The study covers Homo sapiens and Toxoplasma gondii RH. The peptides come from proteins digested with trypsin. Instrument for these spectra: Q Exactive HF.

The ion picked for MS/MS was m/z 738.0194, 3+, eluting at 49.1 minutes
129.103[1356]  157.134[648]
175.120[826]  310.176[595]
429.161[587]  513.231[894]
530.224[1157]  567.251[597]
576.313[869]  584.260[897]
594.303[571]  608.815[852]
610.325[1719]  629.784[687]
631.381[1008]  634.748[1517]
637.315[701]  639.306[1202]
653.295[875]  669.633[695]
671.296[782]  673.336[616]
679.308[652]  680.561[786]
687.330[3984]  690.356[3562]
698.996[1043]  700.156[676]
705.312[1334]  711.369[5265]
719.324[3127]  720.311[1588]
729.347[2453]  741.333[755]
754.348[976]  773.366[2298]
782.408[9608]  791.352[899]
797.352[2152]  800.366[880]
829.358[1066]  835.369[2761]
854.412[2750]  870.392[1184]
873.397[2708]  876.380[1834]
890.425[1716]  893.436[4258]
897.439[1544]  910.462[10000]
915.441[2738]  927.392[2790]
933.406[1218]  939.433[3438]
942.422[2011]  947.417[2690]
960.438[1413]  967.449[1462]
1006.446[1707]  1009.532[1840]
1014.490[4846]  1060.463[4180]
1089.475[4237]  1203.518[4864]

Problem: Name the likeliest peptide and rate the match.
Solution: GGKPSEDTTSENVQATTQAYK
Assignment confidence: 0.99

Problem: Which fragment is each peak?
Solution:
910.462 → y8
782.408 → y7
711.369 → y6
1203.518 → b12
893.436 → y8-NH3
1089.475 → b11
873.397 → b9
942.422 → b10-H2O
1009.532 → y9
610.325 → y5
960.438 → b10
129.103 → y1-H2O
754.348 → b8-H2O
653.295 → b7-H2O
671.296 → b7
310.176 → y2
429.161 → internal PSED

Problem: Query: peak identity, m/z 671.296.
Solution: Identity of m/z 671.296: b7 - the first 7 residues (GGKPSED), charge 1+.

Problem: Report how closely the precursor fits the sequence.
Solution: The theoretical value, m/z 738.0170, yields a relative error of +3.3 ppm.

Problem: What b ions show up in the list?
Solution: b7, b9, b10, b11 and b12.